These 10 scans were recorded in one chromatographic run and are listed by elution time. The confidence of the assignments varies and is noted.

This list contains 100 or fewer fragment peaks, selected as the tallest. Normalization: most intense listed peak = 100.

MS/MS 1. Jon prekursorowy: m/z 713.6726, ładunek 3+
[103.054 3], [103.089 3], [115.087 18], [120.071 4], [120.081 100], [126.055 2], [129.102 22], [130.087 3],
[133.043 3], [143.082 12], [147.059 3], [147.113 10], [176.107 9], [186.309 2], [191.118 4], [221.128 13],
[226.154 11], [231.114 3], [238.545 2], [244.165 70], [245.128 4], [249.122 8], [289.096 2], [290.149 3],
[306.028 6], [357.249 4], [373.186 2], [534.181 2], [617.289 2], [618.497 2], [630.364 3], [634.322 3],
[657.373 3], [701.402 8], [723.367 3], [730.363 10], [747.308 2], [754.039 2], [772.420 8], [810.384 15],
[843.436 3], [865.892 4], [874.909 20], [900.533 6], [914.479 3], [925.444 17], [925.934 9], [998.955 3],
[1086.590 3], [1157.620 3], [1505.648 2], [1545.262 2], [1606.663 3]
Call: AAFTEC(cam)C(pam)QAADKAAC(cam)LLPK - 0.70; other - 0.30
Peaks accounted for:
| m/z | ion |
|---|---|
| 115.087 | a2 |
| 120.081 | imm. F |
| 129.102 | y1-H2O |
| 130.087 | y1-NH3 |
| 133.043 | imm. C(cam) |
| 143.082 | b2 |
| 147.113 | y1 |
| 221.128 | int. FT-CO |
| 226.154 | y2-H2O |
| 231.114 | int. FT-H2O |
| 244.165 | y2 |
| 249.122 | int. FT |
| 290.149 | b3 |
| 357.249 | y3 |
| 373.186 | b4-H2O |
| 534.181 | int. C(cam)C(pam)QA |
| 617.289 | y16 3+ |
| 630.364 | y5 |
| 701.402 | y6 |
| 730.363 | y13 2+ |
| 810.384 | y14 2+ |
| 865.892 | y15-H2O 2+ |
| 874.909 | y15 2+ |
| 900.533 | y8 |
| 925.444 | y16 2+ |
| 998.955 | y17 2+ |
| 1086.590 | y10 |
| 1157.620 | y11 |

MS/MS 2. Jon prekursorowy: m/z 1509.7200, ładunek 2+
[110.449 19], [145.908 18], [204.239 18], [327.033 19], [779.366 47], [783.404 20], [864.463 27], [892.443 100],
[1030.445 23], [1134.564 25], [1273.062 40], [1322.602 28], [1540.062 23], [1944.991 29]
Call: AGVLADDHLIEVN(deam)GENVEDASHEEVVEK - 0.30; AGVLADDHLIEVNGENVEDASHEEVVEK at M+1 - 0.20; AGVLADDHLIEVNGEN(deam)VEDASHEEVVEK - 0.05; other - 0.45
Deamidation and a 13C precursor both add about 1 Da.
Peaks accounted for for the leading candidate:
| m/z | ion |
|---|---|
| 779.366 | b8 |
| 892.443 | b9 |
| 1134.564 | b11 |
| 1273.062 | b24 2+ |
| 1322.602 | b25 2+ |

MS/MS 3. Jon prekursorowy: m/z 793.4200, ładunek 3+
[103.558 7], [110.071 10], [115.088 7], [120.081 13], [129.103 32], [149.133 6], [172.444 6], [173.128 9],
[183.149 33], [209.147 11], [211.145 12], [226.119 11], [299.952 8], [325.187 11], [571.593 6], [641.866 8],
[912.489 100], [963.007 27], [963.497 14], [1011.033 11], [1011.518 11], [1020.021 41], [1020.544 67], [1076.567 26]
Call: GAPLNTPVTEDRFGILTEKYR at M+1 - 0.90
Elemental formula: C106H169N29O33
Peaks accounted for:
| m/z | ion |
|---|---|
| 120.081 | imm. F |
| 183.149 | int. PL-CO |
| 211.145 | int. PL |
| 226.119 | b3 |
| 325.187 | int. PLN |
| 641.866 | y10 2+ |
| 912.489 | y15 2+ |
| 963.007 | y16 2+ |
| 963.497 | b10-NH3 |
| 1011.033 | y17-H2O 2+ |
| 1011.518 | b19-H2O 2+ |
| 1020.021 | y17 2+ |
| 1020.544 | b19 2+ |
| 1076.567 | y18 2+ |

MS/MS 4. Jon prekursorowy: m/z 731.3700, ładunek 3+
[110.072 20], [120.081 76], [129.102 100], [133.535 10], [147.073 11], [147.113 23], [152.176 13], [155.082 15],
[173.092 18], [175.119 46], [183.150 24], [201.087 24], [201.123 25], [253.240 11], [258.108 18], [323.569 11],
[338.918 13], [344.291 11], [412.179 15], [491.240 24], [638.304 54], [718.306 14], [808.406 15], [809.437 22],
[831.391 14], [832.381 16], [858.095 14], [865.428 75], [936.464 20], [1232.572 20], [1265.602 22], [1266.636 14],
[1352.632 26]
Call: AEGATAPIKSPTMAGGLFAMNR at M+1 - 0.90
Elemental formula: C94H155N27O29S2
Peaks accounted for:
| m/z | ion |
|---|---|
| 120.081 | imm. F |
| 173.092 | a2 |
| 175.119 | y1 |
| 201.087 | b2 |
| 258.108 | b3 |
| 412.179 | b5-H2O |
| 491.240 | y4 |
| 638.304 | y5 |
| 808.406 | y7 |
| 865.428 | y8 |
| 936.464 | y9 |
| 1265.602 | y12 |
| 1352.632 | y13 |

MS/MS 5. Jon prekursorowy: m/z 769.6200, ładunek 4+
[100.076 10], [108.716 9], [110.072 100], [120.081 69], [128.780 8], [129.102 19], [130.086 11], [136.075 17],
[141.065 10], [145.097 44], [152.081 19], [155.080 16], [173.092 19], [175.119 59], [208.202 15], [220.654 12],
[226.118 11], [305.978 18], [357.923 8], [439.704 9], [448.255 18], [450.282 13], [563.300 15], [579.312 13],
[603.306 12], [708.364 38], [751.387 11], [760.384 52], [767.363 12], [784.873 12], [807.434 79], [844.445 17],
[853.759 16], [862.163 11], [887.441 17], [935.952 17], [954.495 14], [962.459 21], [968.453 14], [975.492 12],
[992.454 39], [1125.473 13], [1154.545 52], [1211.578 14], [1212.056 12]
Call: ATAGDTHLGGEDFDNRLVNHFVEEFKR at M+1 - 0.85; other - 0.15
Elemental formula: C134H200N40O44
Peaks accounted for:
| m/z | ion |
|---|---|
| 110.072 | imm. H |
| 120.081 | imm. F |
| 145.097 | a2 |
| 155.080 | b2-H2O |
| 173.092 | b2 |
| 175.119 | y1 |
| 226.118 | b3-H2O |
| 450.282 | y3 |
| 563.300 | y13 3+ |
| 579.312 | y4 |
| 603.306 | y9 2+ |
| 708.364 | y5 |
| 767.363 | b8 |
| 807.434 | y6 |
| 844.445 | y13 2+ |
| 954.495 | y7 |
| 975.492 | y15 2+ |
| 992.454 | b19 2+ |
| 1125.473 | b12 |
| 1154.545 | y19 2+ |

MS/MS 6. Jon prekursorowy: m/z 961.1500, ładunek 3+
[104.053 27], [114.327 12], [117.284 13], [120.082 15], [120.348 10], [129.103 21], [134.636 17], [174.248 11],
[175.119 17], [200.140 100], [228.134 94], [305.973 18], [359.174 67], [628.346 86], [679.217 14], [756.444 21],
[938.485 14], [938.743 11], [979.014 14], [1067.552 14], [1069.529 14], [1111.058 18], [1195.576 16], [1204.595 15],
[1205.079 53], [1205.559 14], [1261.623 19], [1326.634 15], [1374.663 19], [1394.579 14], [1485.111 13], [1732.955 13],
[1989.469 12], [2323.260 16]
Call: NLMLSTSEEMIEKEFN(deam)NIKPGAVER at M+1 - 0.45; NLMLSTSEEMIEKEFNN(deam)IKPGAVER at M+1 - 0.40
Peaks accounted for for the leading candidate:
| m/z | ion |
|---|---|
| 104.053 | imm. M |
| 120.082 | imm. F |
| 175.119 | y1 |
| 200.140 | a2 |
| 228.134 | b2 |
| 359.174 | b3 |
| 628.346 | y6 |
| 756.444 | y7 |
| 938.485 | y16 2+ |
| 1111.058 | y19 2+ |
| 1195.576 | b21-NH3 2+ |
| 1205.079 | y21 2+ |
| 1261.623 | y22 2+ |
| 1374.663 | y24-H2O 2+ |

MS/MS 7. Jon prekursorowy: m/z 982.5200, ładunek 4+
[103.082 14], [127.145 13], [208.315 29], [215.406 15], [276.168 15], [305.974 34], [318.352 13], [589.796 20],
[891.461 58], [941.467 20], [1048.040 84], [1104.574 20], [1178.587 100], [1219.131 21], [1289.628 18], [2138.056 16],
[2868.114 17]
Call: STSIQSFKDKTISSSLAVVDLIDAIQPGC(cam)INYDLVK at M+1 - 0.60; other - 0.40
Peaks accounted for:
| m/z | ion |
|---|---|
| 276.168 | int. FK |
| 589.796 | y10 2+ |
| 891.461 | b17 2+ |
| 1048.040 | b20 2+ |
| 1104.574 | b21 2+ |
| 1178.587 | y10 |
| 1289.628 | y11-NH3 |

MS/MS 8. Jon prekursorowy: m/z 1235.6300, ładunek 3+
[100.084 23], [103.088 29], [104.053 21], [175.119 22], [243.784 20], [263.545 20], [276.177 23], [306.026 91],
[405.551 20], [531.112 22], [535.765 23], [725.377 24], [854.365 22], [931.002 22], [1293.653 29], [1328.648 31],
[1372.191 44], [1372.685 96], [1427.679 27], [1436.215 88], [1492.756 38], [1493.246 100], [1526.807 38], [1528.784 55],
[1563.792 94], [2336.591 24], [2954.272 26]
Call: FSMLVAAIQSAGLTETLNREGVYTVFAPTNEAFR at M+1 - 0.55; other - 0.45
Peaks accounted for:
| m/z | ion |
|---|---|
| 104.053 | imm. M |
| 175.119 | y1 |
| 1372.191 | y25 2+ |
| 1372.685 | y25 2+ M+1 |
| 1436.215 | y26 2+ |
| 1492.756 | y27 2+ |
| 1493.246 | y27 2+ M+1 |
| 1563.792 | y29 2+ |

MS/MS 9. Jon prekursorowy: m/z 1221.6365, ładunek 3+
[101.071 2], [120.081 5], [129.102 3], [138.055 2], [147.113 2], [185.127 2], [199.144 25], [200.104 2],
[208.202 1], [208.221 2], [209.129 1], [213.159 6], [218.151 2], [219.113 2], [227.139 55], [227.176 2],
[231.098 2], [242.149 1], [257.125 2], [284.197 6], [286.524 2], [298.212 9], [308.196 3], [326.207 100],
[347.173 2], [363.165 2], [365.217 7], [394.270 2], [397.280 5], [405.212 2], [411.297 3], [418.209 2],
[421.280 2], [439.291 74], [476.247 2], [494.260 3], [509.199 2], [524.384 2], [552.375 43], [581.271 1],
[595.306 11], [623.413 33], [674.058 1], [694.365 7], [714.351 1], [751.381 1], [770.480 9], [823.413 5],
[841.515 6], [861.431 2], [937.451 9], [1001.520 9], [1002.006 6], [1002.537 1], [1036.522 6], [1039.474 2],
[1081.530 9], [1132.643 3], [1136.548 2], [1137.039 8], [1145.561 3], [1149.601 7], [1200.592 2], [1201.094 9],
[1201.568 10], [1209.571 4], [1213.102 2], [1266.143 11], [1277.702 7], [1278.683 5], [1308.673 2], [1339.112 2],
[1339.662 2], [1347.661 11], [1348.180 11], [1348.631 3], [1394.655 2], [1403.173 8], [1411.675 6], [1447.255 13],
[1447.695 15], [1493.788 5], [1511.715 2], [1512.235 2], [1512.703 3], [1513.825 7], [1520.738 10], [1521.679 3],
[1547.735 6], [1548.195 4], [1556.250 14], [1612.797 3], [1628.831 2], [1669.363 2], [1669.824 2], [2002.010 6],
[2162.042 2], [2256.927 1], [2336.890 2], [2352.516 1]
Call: (ac)-ALVLIAFAQYLQQC(cam)PFEDHVKLVNEVTEFAK - 0.90
Elemental formula: C170H260N40O48S
Peaks accounted for:
| m/z | ion |
|---|---|
| 101.071 | imm. Q |
| 120.081 | imm. F |
| 129.102 | y1-H2O |
| 147.113 | y1 |
| 185.127 | int. IA |
| 199.144 | a2 |
| 200.104 | int. AQ |
| 209.129 | b2-H2O |
| 213.159 | int. LV |
| 218.151 | y2 |
| 219.113 | int. AF |
| 227.139 | b2 |
| 227.176 | int. LI |
| 231.098 | int. TE |
| 242.149 | int. LQ |
| 257.125 | int. QQ |
| 298.212 | a3 |
| 308.196 | b3-H2O |
| 326.207 | b3 |
| 347.173 | int. FAQ |
| 363.165 | int. AQY |
| 365.217 | y3 |
| 397.280 | int. VLIA |
| 405.212 | int. QYL |
| 411.297 | a4 |
| 418.209 | int. AFAQ |
| 421.280 | b4-H2O |
| 439.291 | b4 |
| 476.247 | y4-H2O |
| 494.260 | y4 |
| 552.375 | b5 |
| 595.306 | y5 |
| 623.413 | b6 |
| 694.365 | y6 |
| 770.480 | b7 |
| 823.413 | y7 |
| 841.515 | b8 |
| 937.451 | y8 |
| 1001.520 | y17 2+ |
| 1036.522 | y9 |
| 1081.530 | y18 2+ |
| 1132.643 | b10 |
| 1136.548 | y19-H2O 2+ |
| 1137.039 | y19-NH3 2+ |
| 1145.561 | y19 2+ |
| 1149.601 | y10 |
| 1200.592 | y20-H2O 2+ |
| 1201.094 | y20-NH3 2+ |
| 1209.571 | y20 2+ |
| 1266.143 | y21 2+ |
| 1277.702 | y11 |
| 1347.661 | y22 2+ |
| 1403.173 | y23-NH3 2+ |
| 1411.675 | y23 2+ |
| 1511.715 | y25-H2O 2+ |
| 1512.235 | y25-NH3 2+ |
| 1513.825 | y13 |
| 1520.738 | y25 2+ |
| 1547.735 | y26-NH3 2+ |
| 1556.250 | y26 2+ |
| 1612.797 | y27 2+ |
| 1669.363 | y28 2+ |
| 2002.010 | y17 |
| 2162.042 | y18 |

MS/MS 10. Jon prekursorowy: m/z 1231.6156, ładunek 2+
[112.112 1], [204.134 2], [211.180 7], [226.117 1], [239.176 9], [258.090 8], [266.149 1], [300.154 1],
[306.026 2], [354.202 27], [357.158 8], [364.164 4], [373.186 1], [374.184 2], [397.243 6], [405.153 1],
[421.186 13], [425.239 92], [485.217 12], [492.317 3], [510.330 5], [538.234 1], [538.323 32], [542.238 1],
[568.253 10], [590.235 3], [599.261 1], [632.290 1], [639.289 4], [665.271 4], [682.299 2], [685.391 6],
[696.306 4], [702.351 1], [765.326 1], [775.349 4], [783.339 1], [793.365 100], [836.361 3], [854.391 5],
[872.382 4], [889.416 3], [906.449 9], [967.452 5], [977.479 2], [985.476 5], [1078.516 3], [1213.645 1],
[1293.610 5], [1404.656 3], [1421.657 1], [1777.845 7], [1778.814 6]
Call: (+26)-VLDALFPC(cam)VQGGTTAIPGAFGC(cam)GK - 0.90
Peaks accounted for:
| m/z | ion |
|---|---|
| 204.134 | y2 |
| 211.180 | a2 |
| 226.117 | int. PGA |
| 239.176 | b2 |
| 258.090 | int. PC(cam) |
| 300.154 | int. LDA |
| 354.202 | b3 |
| 357.158 | int. PC(cam)V |
| 364.164 | y3 |
| 373.186 | int. PGAF |
| 397.243 | a4 |
| 421.186 | y4 |
| 425.239 | b4 |
| 485.217 | int. PC(cam)VQ |
| 510.330 | a5 |
| 538.323 | b5 |
| 542.238 | int. PC(cam)VQG |
| 568.253 | y5 |
| 590.235 | int. PGAFGC(cam) |
| 599.261 | int. PC(cam)VQGG |
| 639.289 | y6 |
| 685.391 | b6 |
| 696.306 | y7 |
| 793.365 | y8 |
| 889.416 | y18 2+ |
| 906.449 | y9 |
| 977.479 | y10 |
| 1293.610 | y14 |
| 1404.656 | y15-NH3 |
| 1777.845 | y18 |

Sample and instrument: Material from Homo sapiens was analysed. The study asks whether proteolytic degradation of podocyte cytoskeletal proteins in kidneys donated after brain death relates to post-transplant graft dysfunction. Pooled donor kidney biopsies from suboptimal and good outcome groups were separated by SDS-PAGE, and gel lanes were cut into slices for protein topography and migration analysis (PROTOMAP). Each pool was run in two aliquot lanes. Proteolytic enzyme: trypsin. Instrument of acquisition: Q Exactive HF.